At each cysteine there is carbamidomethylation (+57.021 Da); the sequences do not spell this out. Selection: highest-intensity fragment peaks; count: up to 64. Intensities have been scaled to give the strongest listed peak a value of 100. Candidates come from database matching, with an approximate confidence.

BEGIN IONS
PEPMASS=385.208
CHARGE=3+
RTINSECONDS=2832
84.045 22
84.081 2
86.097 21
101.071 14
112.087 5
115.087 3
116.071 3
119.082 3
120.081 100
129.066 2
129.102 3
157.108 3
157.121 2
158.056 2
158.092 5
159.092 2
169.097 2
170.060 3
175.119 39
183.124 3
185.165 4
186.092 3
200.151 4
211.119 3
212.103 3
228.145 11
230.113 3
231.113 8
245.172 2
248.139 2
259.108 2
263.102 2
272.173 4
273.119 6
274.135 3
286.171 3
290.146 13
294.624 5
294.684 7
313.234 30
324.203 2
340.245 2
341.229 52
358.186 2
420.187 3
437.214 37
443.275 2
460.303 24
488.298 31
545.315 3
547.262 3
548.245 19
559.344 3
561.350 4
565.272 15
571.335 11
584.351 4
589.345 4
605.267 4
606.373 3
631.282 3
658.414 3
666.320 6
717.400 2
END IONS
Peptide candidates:
#1 RAIFTQFDR (prob. 99%)
Modifications: none; Chemical formula: C52H80N16O14; Intensity explained: 84%; Bonds covered: 7 of 8; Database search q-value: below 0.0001; Protein: Flavin-containing monooxygenase (LOC127350568, A0A8C4DID8); Order taken from the database: R1-A2
Peak labels:
84.045 immonium Q-NH3
86.097 immonium L/I
101.071 immonium Q
112.087 immonium R-NH3
120.081 immonium F
157.108 y1-H2O
158.092 y1-NH3
175.119 y1
200.151 a2
211.119 b2-NH3
212.103 int(TQ-H2O)
228.145 b2
230.113 int(TQ)
263.102 int(FD)
273.119 y2-NH3
274.135 y4-H2O^2
286.171 b5-H2O^2
290.146 y2
313.234 a3
324.203 b3-NH3
341.229 b3
420.187 y3-NH3
437.214 y3
460.303 a4
488.298 b4
547.262 y4-H2O
548.245 y4-NH3
561.350 a5
565.272 y4
571.335 b5-H2O
589.345 b5
666.320 y5
717.400 b6

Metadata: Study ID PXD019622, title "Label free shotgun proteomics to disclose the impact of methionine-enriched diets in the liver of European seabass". Sample source (organism): Dicentrarchus labrax. Sample conditions: material: liver; time: 85 days of feeding. The sample was digested using trypsin. Instrument = Q Exactive.